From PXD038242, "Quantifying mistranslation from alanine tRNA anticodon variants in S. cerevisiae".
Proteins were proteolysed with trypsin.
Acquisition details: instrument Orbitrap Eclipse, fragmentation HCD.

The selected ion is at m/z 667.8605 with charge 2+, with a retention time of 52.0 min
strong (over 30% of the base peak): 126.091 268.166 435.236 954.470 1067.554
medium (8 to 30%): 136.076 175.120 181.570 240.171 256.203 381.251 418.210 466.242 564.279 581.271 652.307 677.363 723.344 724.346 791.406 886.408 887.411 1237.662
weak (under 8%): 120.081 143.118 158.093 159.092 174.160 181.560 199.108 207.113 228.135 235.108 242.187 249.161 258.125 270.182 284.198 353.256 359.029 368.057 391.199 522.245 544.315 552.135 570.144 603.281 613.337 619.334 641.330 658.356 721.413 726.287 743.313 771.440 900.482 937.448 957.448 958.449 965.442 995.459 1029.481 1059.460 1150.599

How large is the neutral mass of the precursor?
With 1.00728 as the proton mass, (m/z − 1.00728) × 2 = 1333.706 Da.

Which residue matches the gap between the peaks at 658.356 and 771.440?
Observed 113.084, residue mass 113.084, matched to leucine or isoleucine (L/I).

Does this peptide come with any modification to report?
Yes, the peptide is modified: acetylation on K2.

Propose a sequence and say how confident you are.
PK[+42.0106]IYNLEPYR
Posterior probability: 99%

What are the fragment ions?
imm. K(ac)-NH3 126.091, imm. Y 136.076, imm. K(ac) 143.118, y1-NH3 158.093, y1 175.120, int NL 228.135, a2 240.171, int K[+42.0106]I-CO 256.203, b2 268.166, int K[+42.0106]I 284.198, a3 353.256, b3 381.251, int IYN 391.199, y3-NH3 418.210, y3 435.236, b4 544.315, y4 564.279, y9^2 619.334, b5-NH3 641.330, b5 658.356, y5 677.363, b6 771.440, y6 791.406, b7 900.482, y7-NH3 937.448, y7 954.470, y8 1067.554, y9 1237.662